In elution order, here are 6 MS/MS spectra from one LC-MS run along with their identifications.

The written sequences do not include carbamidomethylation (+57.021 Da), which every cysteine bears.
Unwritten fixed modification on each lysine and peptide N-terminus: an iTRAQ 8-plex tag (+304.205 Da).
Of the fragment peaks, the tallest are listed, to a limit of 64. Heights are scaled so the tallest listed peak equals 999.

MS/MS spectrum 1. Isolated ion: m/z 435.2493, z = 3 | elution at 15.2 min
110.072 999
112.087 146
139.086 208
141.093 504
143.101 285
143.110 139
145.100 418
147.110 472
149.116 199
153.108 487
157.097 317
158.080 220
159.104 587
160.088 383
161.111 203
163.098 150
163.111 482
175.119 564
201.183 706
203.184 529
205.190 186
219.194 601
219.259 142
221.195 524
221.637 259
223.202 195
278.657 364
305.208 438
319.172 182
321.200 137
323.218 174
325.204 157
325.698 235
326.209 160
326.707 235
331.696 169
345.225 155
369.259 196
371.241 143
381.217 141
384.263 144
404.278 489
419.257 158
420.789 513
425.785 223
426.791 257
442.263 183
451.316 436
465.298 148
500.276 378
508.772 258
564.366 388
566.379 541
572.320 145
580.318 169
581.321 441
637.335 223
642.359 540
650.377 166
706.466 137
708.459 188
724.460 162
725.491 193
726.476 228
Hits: {"NSRPAEGLR": "90%"}
Fragment annotation: y_1 at 175.12 | y_6 at 642.36 | b_7²⁺ at 508.77 | b_3²⁺ at 331.70 | b_1 at 419.26 | y_3 at 345.23 | imm R-NH3 at 112.09

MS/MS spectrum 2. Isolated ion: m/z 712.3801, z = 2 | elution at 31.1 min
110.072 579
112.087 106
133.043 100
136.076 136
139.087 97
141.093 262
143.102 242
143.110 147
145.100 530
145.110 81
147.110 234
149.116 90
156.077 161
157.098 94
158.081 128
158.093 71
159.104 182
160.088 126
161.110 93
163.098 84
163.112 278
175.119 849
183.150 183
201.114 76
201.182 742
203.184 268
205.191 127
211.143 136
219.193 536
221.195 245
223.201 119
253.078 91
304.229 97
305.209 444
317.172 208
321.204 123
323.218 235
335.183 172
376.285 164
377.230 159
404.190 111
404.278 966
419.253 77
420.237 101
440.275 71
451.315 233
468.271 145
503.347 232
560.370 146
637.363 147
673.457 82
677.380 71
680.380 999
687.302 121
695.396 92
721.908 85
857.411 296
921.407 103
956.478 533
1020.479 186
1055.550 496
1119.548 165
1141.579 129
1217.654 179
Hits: {"VVGIAM[Oxidation]ENDR": "99%"}
Fragment annotation: parent-CH4SO²⁺ at 680.38 | b_1 at 404.28 | y_1 at 175.12 | y_9-CH4SO at 956.48 | y_8-CH4SO at 857.41 | b_2 at 503.35 | y_9 at 1020.48 | a_1 at 376.29 | b_3 at 560.37 | y_6-CH4SO at 687.30 | y_3 at 404.19 | imm R-NH3 at 112.09 | y_8 at 921.41 | b_4 at 673.46 | y_1-NH3 at 158.09

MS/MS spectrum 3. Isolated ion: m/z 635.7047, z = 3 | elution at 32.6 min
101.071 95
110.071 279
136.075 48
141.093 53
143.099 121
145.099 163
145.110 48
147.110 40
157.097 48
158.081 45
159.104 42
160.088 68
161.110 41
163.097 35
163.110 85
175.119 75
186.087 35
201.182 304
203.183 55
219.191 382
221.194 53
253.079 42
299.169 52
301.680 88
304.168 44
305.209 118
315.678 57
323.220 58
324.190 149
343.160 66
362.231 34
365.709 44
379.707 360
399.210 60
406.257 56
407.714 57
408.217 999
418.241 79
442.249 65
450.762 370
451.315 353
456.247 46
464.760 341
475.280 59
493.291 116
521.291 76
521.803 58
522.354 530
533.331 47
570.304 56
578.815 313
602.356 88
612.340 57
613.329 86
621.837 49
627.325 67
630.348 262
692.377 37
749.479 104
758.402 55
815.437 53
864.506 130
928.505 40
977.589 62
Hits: {"TSHQGLLDNIAK": "99%"}
Fragment annotation: b_5²⁺ at 408.22 | y_2 at 522.35 | b_4²⁺ at 379.71 | y_1 at 451.32 | b_6²⁺ at 464.76 | b_8²⁺ at 578.82 | imm H at 110.07 | b_3 at 630.35 | y_5 at 864.51 | cleaved tag at 305.21 | b_2 at 493.29 | y_4 at 749.48 | imm Q at 101.07 | a_3 at 602.36 | b_9-NH3²⁺ at 627.33 | internal-LDN at 343.16 | y_6 at 977.59 | b_5-H2O²⁺ at 399.21 | b_2-H2O at 475.28 | b_3-H2O at 612.34 | b_3²⁺ at 315.68 | b_1 at 406.26 | b_8-NH3²⁺ at 570.30 | b_4 at 758.40 | internal-QGL at 299.17 | b_6-NH3²⁺ at 456.25 | b_6 at 928.51 | b_10²⁺ at 692.38 | internal-QG at 186.09

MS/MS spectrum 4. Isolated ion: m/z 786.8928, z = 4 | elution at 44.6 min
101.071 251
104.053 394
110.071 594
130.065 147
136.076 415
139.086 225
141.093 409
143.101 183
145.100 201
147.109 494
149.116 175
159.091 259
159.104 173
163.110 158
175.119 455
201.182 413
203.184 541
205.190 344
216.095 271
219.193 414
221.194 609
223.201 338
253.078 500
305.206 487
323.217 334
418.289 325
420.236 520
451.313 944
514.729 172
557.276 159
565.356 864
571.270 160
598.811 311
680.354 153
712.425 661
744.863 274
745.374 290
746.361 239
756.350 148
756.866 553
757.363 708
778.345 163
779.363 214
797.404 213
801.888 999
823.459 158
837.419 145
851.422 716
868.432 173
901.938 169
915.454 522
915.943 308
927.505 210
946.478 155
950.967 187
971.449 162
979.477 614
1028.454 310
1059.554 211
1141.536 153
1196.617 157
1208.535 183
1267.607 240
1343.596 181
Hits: {"DYYVTIHYENVQAGMESQFNK": "99%"}
Fragment annotation: b_10²⁺ at 801.89 | y_1 at 451.31 | y_2 at 565.36 | b_11²⁺ at 851.42 | y_3 at 712.43 | b_14²⁺ at 979.48 | imm H at 110.07 | b_12²⁺ at 915.45 | b_1 at 420.24 | imm Y at 136.08 | imm M at 104.05 | b_7²⁺ at 598.81 | b_9²⁺ at 744.86 | internal-SQ at 216.10 | imm Q at 101.07 | b_3 at 746.36 | b_6 at 1059.55 | y_5 at 927.51 | b_13²⁺ at 950.97 | b_18-NH3²⁺ at 1208.54 | y_4-NH3 at 823.46 | b_7 at 1196.62 | b_5 at 946.48 | y_17-H2O²⁺ at 1141.54 | b_8²⁺ at 680.35

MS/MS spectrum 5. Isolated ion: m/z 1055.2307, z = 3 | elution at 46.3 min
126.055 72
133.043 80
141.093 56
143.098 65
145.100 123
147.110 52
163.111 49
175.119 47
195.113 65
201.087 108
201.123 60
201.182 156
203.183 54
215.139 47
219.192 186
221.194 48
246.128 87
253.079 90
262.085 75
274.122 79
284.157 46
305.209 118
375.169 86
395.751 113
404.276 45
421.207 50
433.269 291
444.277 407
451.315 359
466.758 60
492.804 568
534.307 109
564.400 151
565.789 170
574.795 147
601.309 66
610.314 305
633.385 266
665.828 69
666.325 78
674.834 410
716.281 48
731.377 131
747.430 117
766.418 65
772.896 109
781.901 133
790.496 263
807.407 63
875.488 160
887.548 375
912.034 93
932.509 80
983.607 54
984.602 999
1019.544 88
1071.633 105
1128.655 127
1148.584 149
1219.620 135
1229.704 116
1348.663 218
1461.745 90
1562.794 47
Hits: {"QTVNQGSEAELTCIVTGSPPPEIK": "99%"}
Fragment annotation: y_6 at 984.60 | y_6²⁺ at 492.80 | y_5²⁺ at 444.28 | y_5 at 887.55 | y_1 at 451.32 | b_1 at 433.27 | b_3 at 633.39 | y_4 at 790.50 | b_10 at 1348.66 | b_5 at 875.49 | y_2 at 564.40 | b_8 at 1148.58 | b_9 at 1219.62 | y_8 at 1128.66 | b_4 at 747.43 | y_9 at 1229.70 | y_4²⁺ at 395.75 | internal-EA at 201.09 | y_7 at 1071.63 | b_11 at 1461.75 | b_7 at 1019.54 | internal-CI-CO at 246.13 | internal-LTC at 375.17 | imm C(cam) at 133.04 | b_6 at 932.51 | internal-CI at 274.12 | internal-TC at 262.09 | internal-PP at 195.11 | internal-TV at 201.12 | internal-PPPE at 421.21 | b_12 at 1562.79 | internal-LT at 215.14

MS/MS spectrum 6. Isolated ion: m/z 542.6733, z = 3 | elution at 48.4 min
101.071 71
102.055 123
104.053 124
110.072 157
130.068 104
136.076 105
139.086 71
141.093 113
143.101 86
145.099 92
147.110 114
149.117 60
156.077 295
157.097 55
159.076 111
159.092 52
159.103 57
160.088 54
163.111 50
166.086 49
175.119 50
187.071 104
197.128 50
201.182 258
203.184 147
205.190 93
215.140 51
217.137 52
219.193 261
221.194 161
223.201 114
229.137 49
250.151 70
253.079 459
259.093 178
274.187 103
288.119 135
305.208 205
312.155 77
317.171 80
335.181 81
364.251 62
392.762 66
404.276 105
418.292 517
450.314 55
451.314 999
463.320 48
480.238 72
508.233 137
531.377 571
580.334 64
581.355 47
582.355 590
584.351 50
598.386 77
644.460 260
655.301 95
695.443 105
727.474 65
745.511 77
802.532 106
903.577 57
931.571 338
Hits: {"ILITGEIMK": "99%"}
Fragment annotation: y_1 at 451.31 | y_2 at 582.36 | b_2 at 531.38 | b_1 at 418.29 | b_6 at 931.57 | b_3 at 644.46 | internal-TGE at 288.12 | imm M at 104.05 | imm E at 102.06 | b_5 at 802.53 | y_3 at 695.44 | b_4 at 745.51 | a_6 at 903.58

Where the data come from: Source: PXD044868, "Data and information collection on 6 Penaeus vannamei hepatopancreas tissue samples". The sample was obtained from Penaeus vannamei. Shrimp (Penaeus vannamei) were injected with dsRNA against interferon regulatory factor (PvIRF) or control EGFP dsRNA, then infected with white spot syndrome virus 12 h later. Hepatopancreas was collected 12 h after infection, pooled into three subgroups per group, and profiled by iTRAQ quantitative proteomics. Recorded for this sample: material: hepatopancreas; treatment: white spot syndrome virus infection; time: 12 h post infection. Protease: trypsin. The mass spectrometer used for acquisition was Q Exactive HF.